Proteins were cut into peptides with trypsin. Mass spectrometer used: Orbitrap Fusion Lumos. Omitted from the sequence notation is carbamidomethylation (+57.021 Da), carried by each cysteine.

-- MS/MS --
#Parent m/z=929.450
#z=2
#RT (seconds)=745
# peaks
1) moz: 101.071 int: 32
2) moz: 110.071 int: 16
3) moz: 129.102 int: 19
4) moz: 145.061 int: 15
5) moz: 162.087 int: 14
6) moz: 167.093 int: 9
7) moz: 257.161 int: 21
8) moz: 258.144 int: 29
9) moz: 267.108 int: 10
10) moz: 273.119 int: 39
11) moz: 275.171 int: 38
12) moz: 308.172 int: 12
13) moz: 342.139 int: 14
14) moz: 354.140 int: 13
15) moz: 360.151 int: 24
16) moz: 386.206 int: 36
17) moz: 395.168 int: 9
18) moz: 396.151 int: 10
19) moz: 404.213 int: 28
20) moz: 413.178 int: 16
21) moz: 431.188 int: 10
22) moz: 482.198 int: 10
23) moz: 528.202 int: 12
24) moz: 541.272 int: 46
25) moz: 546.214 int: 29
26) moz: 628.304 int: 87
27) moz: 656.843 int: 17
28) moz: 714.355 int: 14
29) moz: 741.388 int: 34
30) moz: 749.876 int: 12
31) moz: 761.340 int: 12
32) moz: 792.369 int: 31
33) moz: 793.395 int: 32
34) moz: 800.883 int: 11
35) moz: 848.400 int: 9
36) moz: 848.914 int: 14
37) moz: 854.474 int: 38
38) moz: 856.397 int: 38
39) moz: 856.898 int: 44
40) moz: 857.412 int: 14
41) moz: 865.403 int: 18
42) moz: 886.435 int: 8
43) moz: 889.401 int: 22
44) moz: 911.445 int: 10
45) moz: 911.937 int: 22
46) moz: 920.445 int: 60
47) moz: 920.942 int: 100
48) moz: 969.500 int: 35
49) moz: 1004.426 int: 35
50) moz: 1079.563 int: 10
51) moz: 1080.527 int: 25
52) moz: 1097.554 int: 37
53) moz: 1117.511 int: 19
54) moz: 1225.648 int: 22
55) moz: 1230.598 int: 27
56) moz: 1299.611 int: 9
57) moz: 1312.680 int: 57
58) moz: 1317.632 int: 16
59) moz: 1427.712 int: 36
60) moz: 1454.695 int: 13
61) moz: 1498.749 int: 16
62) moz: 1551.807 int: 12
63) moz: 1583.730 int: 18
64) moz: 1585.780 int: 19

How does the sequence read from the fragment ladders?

From precursor m/z 929.450 and charge 2+, the neutral mass comes to 1856.885 Da.

Series: y; read from: C-terminus; start: water plus a proton (19.018):
y2 275.171: +256.153 = a gap that fits K + Q (order open)
y3 404.213: +129.042 = E
y4 541.272: +137.059 = H
y5 628.304: +87.032 = S
y6 741.388: +113.084 = L/I
y7 854.474: +113.086 = L/I
y8 969.500: +115.026 = D
y9 1097.554: +128.054 = Q
y10 1225.648: +128.094 = K
y11 1312.680: +87.032 = S
y12 1427.712: +115.032 = D
y13 1498.749: +71.037 = A
y14 1585.780: +87.031 = S
Gap from the last y ion to MH+: 272.11 = unidentified residues

With a proton (1.007) as the starting point, the b ladder from the N-terminus reads:
b2 145.061: +144.054 = a gap that fits G + S (order open)
b3 273.119: +128.058 = Q
b4 360.151: +87.032 = S
b5 431.188: +71.037 = A
b6 546.214: +115.026 = D
b8 761.340: +215.126 = a gap that fits K + S (order open)
b9 889.401: +128.061 = Q
b10 1004.426: +115.025 = D
b11 1117.511: +113.085 = L/I
b12 1230.598: +113.087 = L/I
b13 1317.632: +87.034 = S
b14 1454.695: +137.063 = H
b15 1583.730: +129.035 = E
Step from the last b ion to MH+ less water: 256.15 = a gap that fits K + Q (order open)

Partial sequence: {144.054}QSADSKQDLLSHE{256.153}. L is written for L/I.

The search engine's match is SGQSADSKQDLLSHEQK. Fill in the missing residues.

144.054 Da is SG, whose residues add up to 144.053.
256.153 Da is QK, whose residues add up to 256.154.
The peptide's calculated mass is 1856.886 Da.

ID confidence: confident, 99%
Matched peaks: 275.17: y2 | 404.21: y3 | 541.27: y4 | 628.30: y5 | 741.39: y6 | 854.47: y7 | 969.50: y8 | 1097.55: y9 | 1225.65: y10 | 1312.68: y11 | 656.84: y11 2+ | 1427.71: y12 | 714.36: y12 2+ | 1498.75: y13 | 749.88: y13 2+ | 1585.78: y14 | 793.40: y14 2+ | 145.06: b2 | 273.12: b3 | 360.15: b4 | 431.19: b5 | 546.21: b6 | 761.34: b8 | 889.40: b9 | 1004.43: b10 | 1117.51: b11 | 1230.60: b12 | 1317.63: b13 | 1454.70: b14 | 1583.73: b15 | 792.37: b15 2+ | 856.40: b16 2+ | 129.10: y1-H2O | 257.16: y2-H2O | 258.14: y2-NH3 | 386.21: y3-H2O | 1080.53: y9-NH3 | 848.91: y15-NH3 2+ | 342.14: b4-H2O | 413.18: b5-H2O | 528.20: b6-H2O | 1299.61: b13-H2O | 920.45: precursor-H2O 2+ | 920.94: precursor-NH3 2+ | 267.11: HE internal | 354.14: SHE internal | 395.17: HEQ internal | 482.20: SHEQ internal | 101.07: Q immonium | 110.07: H immonium | 856.90: b16 2+ iso1